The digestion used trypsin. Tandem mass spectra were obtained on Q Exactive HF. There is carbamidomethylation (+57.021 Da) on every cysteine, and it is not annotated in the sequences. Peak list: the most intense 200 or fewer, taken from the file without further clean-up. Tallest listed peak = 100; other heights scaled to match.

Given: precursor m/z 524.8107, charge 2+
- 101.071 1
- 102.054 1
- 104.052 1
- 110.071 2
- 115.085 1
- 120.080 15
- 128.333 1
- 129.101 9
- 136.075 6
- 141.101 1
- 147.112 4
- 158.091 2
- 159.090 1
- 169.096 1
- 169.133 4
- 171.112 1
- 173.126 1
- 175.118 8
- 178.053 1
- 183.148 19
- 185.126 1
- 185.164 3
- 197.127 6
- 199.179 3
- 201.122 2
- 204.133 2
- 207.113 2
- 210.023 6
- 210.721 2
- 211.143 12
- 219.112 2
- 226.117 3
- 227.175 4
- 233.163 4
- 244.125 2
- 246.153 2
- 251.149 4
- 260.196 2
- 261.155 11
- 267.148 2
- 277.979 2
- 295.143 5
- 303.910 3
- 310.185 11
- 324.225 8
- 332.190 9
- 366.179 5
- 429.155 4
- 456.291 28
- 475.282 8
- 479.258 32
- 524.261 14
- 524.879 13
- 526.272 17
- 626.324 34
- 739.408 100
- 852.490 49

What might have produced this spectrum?
#1 VPILFFANK (near certain)

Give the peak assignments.
739.408 y6; 852.490 y7; 626.324 y5; 479.258 y4; 183.148 PI-CO internal; 120.080 imm. F; 211.143 PI internal; 261.155 y2; 129.101 y1-H2O; 332.190 y3; 324.225 PIL internal; 197.127 b2; 366.179 FFA internal; 295.143 FF internal; 147.112 y1; 169.133 a2; 227.175 IL internal; 199.179 IL-CO internal; 267.148 FF-CO internal; 244.125 y2-NH3; 219.112 FA internal

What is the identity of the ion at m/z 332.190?
The signal at m/z 332.190 is annotated y3: the last 3 residues (ANK), charge 1+.

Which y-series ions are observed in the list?
y1, y2, y3, y4, y5, y6 and y7.

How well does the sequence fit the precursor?
Referenced to the computed m/z of 524.8131, the error is -4.6 ppm.